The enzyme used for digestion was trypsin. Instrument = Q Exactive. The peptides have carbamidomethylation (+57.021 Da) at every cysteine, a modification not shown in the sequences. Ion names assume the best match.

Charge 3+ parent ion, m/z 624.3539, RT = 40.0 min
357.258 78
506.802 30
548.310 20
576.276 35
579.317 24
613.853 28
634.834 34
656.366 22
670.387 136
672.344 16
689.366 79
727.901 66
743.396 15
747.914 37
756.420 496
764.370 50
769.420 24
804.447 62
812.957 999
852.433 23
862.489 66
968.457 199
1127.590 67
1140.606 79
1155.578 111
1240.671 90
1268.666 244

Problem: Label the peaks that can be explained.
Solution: 656.366: y6, 743.396: y7, 506.802: y9(2+), 613.853: y11(2+), 670.387: y12(2+), 727.901: y13(2+), 756.420: y14(2+), 812.957: y15(2+), 862.489: y16(2+), 747.914: y14-17(2+), 804.447: y15-17(2+)

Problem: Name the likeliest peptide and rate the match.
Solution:
#1 FVIGDIVDRLSGNQPLK (0.99)